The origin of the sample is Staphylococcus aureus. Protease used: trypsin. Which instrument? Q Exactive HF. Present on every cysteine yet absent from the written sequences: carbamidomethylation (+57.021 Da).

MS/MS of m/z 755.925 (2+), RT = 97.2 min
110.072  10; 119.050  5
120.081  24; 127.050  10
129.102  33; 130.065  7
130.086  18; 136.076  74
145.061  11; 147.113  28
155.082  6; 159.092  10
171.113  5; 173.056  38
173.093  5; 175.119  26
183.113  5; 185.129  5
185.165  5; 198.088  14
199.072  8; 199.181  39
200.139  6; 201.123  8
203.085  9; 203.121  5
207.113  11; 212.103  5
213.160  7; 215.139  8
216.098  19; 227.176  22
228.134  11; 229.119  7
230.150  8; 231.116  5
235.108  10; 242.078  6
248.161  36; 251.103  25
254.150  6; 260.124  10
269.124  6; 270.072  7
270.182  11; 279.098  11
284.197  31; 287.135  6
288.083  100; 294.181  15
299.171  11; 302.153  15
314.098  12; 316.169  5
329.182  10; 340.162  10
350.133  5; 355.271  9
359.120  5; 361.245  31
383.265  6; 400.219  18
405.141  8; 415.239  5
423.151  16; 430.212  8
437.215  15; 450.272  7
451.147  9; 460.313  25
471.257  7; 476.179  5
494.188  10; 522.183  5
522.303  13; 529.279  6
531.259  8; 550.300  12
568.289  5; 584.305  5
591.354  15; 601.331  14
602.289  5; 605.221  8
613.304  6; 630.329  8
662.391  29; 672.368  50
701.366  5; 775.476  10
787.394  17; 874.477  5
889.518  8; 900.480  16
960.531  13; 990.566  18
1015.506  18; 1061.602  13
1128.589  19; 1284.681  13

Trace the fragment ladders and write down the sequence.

Precursor record: m/z 755.925 | charge 2+ | neutral mass 1509.835 Da.

y ions in order from the C-terminus, measured from water plus a proton (19.018):
y1 175.119: +156.101 = R
y(n) 601.331: +426.212 = residues left unassigned
y(n) 672.368: +71.037 = A
y(n) 787.394: +115.026 = D
y(n) 900.480: +113.086 = L/I
y(n) 1015.506: +115.026 = D
y(n) 1128.589: +113.083 = L/I
y(n) 1284.681: +156.092 = a gap that could be R, or G + V
Whole peptide (MH+) minus the last y ion: 226.16 = perhaps L/I + L/I

Here is the b series, read from the N-terminus and starting from a proton (1.007):
b2 227.176: +226.169 = perhaps L/I + L/I
b3 284.197: +57.021 = G
b4 383.265: +99.068 = V

Combined: <226.169>GVLDLDA<426.212>R. These steps give only the mass of each gap. L = Leu or Ile.

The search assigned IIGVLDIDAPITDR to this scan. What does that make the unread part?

II accounts for the 226.169 gap (calc. 226.168).
PITD accounts for the 426.212 gap (calc. 426.211).
The whole peptide comes to 1509.840 Da, against 1509.835 measured.

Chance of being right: 99%
Ions assigned:
672.37 y6
199.18 a2
284.20 b3
175.12 y1
227.18 b2
1128.59 y10
1015.51 y9
787.39 y7
900.48 y8
601.33 y5
1284.68 y12
355.27 a4
383.27 b4
584.31 y5-17